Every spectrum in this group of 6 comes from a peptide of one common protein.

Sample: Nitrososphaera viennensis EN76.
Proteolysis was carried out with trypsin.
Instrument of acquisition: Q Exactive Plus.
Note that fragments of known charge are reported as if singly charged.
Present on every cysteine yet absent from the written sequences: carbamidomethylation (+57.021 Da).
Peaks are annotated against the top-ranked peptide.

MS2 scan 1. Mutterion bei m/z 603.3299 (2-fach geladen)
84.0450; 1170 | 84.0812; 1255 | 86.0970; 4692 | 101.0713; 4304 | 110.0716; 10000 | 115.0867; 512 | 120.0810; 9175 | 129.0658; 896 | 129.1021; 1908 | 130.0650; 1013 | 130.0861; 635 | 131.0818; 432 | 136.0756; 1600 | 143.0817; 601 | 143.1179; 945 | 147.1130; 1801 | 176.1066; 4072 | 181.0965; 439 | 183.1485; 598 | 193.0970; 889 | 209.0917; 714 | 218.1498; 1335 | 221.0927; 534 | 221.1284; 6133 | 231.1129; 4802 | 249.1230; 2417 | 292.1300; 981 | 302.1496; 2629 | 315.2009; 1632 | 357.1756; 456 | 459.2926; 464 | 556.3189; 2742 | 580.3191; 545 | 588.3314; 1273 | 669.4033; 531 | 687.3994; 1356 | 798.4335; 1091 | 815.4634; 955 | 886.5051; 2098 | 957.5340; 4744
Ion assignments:
ion	m/z
y1 +K	147.1130
y2 +A	218.1498
y4 +QL	459.2926
y5 +E	588.3314
y6 +V	687.3994
y7 +Q	815.4634
y8 +A	886.5051
y9 +A	957.5340
b2 +FT	249.1230
y1-H2O	129.1021
y1-NH3	130.0861
y7-NH3	798.4335
b2-H2O	231.1129
b3-H2O	302.1496
a2	221.1284
int. AA-CO	115.0867
int. AA	143.0817
int. QVE	357.1756
imm. E-H2O	84.0450
imm. K-NH3	84.0812
imm. L/I	86.0970
imm. Q	101.0713
imm. F	120.0810
Ranking:
  FTAAQVEQLAK: confident

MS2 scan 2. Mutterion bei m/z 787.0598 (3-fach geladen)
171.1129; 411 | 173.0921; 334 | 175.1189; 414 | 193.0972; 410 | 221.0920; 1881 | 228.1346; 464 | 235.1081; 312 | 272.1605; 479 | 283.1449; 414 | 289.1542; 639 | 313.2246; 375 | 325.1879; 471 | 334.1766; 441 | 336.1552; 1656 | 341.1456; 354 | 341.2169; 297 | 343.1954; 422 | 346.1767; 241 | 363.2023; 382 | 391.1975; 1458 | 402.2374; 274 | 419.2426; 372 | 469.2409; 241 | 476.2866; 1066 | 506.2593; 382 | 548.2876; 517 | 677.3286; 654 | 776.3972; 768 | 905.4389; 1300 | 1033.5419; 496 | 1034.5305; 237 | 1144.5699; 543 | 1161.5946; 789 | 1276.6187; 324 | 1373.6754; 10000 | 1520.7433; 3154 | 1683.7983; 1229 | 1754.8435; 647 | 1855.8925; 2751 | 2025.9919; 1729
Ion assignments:
ion	m/z
y1 +R	175.1189
y3 +MI	419.2426
y4 +E	548.2876
y5 +E	677.3286
y6 +V	776.3972
y7 +E	905.4389
y8 +K	1033.5419
y9 +Q	1161.5946
y10 +D	1276.6187
y11 +P	1373.6754
y12 +F	1520.7433
y13 +Y	1683.7983
y14 +A	1754.8435
y15 +T	1855.8925
y17 +GI	2025.9919
b2 +YG	221.0920
b3 +I	334.1766
b4 +G	391.1975
y9-NH3	1144.5699
a2	193.0972
a4	363.2023
int. GI	171.1129
int. TA	173.0921
int. GIG	228.1346
int. AY	235.1081
int. GIT	272.1605
int. TAY	336.1552
int. PDQ	341.1456
int. GIGI	341.2169
int. GITA	343.1954
int. PDQK	469.2409
Ranking:
  YGIGITAYFPDQKEVEEMIR: confident

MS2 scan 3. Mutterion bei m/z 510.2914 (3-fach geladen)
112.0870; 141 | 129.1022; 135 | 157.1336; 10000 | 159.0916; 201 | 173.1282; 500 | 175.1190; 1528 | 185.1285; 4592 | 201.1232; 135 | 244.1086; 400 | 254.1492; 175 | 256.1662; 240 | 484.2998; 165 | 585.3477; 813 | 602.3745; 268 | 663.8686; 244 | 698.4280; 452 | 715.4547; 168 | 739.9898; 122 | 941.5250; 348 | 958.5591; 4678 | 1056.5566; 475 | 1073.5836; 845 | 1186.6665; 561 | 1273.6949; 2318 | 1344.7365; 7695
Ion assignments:
ion	m/z
y1 +R	175.1190
y5	602.3745
y6 +I	715.4547
y8 +GW	958.5591
y9 +D	1073.5836
y10 +L	1186.6665
y11 +S	1273.6949
y12 +A	1344.7365
b2 +AL	185.1285
b3 +A	256.1662
y4-NH3	484.2998
y5-NH3	585.3477
y6-NH3	698.4280
y8-NH3	941.5250
y9-NH3	1056.5566
y12-H2O^2	663.8686
a2	157.1336
int. SL-CO	173.1282
int. SL	201.1232
int. GW	244.1086
imm. R-NH3	112.0870
imm. W	159.0916
Ranking:
  ALASLDGWITGLRR: confident

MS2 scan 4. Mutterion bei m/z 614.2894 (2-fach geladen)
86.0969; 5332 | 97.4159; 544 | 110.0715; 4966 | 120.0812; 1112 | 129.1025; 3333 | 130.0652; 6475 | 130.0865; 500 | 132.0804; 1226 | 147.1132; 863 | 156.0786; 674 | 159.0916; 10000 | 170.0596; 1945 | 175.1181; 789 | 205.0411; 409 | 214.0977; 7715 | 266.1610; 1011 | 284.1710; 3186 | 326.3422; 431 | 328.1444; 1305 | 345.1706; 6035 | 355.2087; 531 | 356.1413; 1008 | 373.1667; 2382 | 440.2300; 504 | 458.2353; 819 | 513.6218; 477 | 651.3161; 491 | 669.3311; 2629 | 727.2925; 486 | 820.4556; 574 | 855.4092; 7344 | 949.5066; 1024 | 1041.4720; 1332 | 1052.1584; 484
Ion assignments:
ion	m/z
y1 +K	147.1132
y2 +H	284.1710
y3 +A	355.2087
y6 +ENA	669.3311
y7 +W	855.4092
b2 +WW	373.1667
y1-H2O	129.1025
y1-NH3	130.0865
y2-H2O	266.1610
y6-H2O	651.3161
a2	345.1706
imm. H	110.0715
imm. W	159.0916
Ranking:
  WWWENAAHK: confident

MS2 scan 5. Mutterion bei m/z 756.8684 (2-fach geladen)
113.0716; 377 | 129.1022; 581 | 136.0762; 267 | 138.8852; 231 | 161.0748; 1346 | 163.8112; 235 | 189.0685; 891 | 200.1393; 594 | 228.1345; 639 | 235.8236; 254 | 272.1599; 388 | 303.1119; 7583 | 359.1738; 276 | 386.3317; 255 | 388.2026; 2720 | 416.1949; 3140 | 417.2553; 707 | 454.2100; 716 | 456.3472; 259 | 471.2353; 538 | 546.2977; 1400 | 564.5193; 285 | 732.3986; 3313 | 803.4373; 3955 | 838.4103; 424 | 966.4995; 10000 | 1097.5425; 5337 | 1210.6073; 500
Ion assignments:
ion	m/z
y3 +NRK	417.2553
y4 +E	546.2977
y6 +SV	732.3986
y7 +A	803.4373
y8 +Y	966.4995
y9 +M	1097.5425
b2 +GM	189.0685
b3 +N	303.1119
b4 +L	416.1949
y1-H2O	129.1022
a2	161.0748
a4	388.2026
int. NL-CO	200.1393
int. NL	228.1345
int. MNL	359.1738
imm. Y	136.0762
Ranking:
  GMNLMYASVENRK: confident

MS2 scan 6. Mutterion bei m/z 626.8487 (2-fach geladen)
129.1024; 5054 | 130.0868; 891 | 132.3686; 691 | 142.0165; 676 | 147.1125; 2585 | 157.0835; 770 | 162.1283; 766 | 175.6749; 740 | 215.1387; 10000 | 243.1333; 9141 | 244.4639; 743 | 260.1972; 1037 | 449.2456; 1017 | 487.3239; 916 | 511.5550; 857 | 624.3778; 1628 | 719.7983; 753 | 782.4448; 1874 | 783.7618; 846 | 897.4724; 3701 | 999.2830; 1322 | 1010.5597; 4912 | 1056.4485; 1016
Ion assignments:
ion	m/z
y1 +K	147.1125
y2 +I	260.1972
y5 +GGI	487.3239
y6 +H	624.3778
y8 +SA	782.4448
y9 +D	897.4724
y9^2	449.2456
y10 +I	1010.5597
b2 +IE	243.1333
y1-H2O	129.1024
y1-NH3	130.0868
a2	215.1387
Ranking:
  IEIDSAHGGIIK: confident

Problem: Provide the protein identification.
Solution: Adenosine 5'-phosphosulfate reductase (NVIE_012560, A0A060HFV9).

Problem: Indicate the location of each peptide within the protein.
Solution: FTAAQVEQLAK (5-15), YGIGITAYFPDQKEVEEMIR (87-106), GMNLMYASVENRK (109-121), ALASLDGWITGLRR (135-148), IEIDSAHGGIIK (160-171), WWWENAAHK (225-233).

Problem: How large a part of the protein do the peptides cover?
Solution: The covered part amounts to 79 of 248 residues (32%).